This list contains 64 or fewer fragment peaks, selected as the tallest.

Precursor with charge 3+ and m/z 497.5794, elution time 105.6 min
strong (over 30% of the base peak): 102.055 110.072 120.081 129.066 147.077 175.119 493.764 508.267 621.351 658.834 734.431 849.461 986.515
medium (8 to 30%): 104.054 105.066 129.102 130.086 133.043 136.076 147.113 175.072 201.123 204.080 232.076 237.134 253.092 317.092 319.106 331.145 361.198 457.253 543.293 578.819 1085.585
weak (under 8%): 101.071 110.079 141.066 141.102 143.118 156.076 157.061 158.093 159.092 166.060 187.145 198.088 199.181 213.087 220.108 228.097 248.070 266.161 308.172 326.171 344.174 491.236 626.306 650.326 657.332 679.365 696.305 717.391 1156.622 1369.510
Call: SSC[Carbamidomethyl]AVHDLIFWR (confidence 0.99)
Mods: carbamidomethylation on C3 | Elemental formula: C67H99N19O18S | Calculated mass: 1489.7136 Da | Mass error: +1.8 ppm | Matched intensity: 72% | Specificity: one end was not made by the enzyme
Peak identities: 175.119 is y1; 361.198 is y2; 508.267 is y3; 621.351 is y4; 734.431 is y5; 849.461 is y6; 986.515 is y7; 493.764 is y7(2+); 1085.585 is y8; 543.293 is y8(2+); 1156.622 is y9; 578.819 is y9(2+); 658.834 is y10(2+); 175.072 is b2; 158.093 is y1-NH3; 344.174 is y2-NH3; 491.236 is y3-NH3; 650.326 is y10-NH3(2+); 157.061 is b2-H2O; 317.092 is b3-H2O; 147.077 is a2; 204.080 is C[Carbamidomethyl]A-CO internal; 232.076 is C[Carbamidomethyl]A internal; 237.134 is VH internal; 248.070 is SC[Carbamidomethyl] internal; 253.092 is HD internal; 308.172 is AVH internal; 319.106 is SC[Carbamidomethyl]A internal; 331.145 is C[Carbamidomethyl]AV internal; 110.072 is imm(H); 120.081 is imm(F); 133.043 is imm(C(cam)); 159.092 is imm(W)

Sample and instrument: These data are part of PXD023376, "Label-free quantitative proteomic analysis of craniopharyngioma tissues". Species: Homo sapiens. Sample conditions: material: tumor tissue; clinical group: adamantinomatous craniopharyngioma. The digest was prepared with trypsin. The instrument was Q Exactive Plus, and the fragmentation method was HCD.